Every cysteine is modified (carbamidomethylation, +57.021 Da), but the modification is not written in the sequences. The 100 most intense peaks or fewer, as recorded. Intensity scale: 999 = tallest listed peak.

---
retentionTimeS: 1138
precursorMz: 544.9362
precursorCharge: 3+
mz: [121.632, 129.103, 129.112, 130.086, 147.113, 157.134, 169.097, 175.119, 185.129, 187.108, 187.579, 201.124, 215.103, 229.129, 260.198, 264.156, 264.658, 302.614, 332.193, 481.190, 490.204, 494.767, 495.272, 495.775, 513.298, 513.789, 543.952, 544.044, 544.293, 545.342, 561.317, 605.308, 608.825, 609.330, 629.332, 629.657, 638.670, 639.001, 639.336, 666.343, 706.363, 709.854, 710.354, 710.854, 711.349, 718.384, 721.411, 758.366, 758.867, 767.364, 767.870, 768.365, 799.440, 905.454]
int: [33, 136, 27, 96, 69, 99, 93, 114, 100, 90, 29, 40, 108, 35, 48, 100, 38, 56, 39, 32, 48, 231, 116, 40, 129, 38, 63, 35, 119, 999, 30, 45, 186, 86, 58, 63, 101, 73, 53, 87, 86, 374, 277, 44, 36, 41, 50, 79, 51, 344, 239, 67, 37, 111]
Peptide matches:
#1 VDSDLDNRGTLGSQR (firm)
PTMs: none | Molecular formula: C64H109N23O27 | Explained intensity: 45% | Bonds covered: 7 of 14 | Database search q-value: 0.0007 | Protein: Cell surface protein (ASPBRDRAFT_190547, A0A1L9UZV7) | Species: Aspergillus brasiliensis
Identified fragments:
709.854 y13 2+
767.364 y14 2+
710.354 y13 2+ isotope
767.870 y14 2+ isotope
494.767 y9 2+
608.825 y11 2+
495.272 y9 2+ isotope
175.119 y1
215.103 b2
187.108 a2
666.343 y12 2+
609.330 y11 2+ isotope
758.366 y14-H2O 2+
768.365 y14 2+ 2nd isotope
758.867 y14-H2O 2+ isotope
710.854 y13 2+ 2nd isotope
718.384 y7
495.775 y9 2+ 2nd isotope
129.112 imm(R)

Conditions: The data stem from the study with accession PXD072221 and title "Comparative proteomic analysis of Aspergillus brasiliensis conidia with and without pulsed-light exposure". The analysed material came from Aspergillus brasiliensis CBS 101740. Recorded for this sample: strain: CBS 101740; material: conidia; treatment: pulsed light; dose: 1.24 J/cm2. Cleaved with trypsin. The spectra were recorded on Q Exactive HF.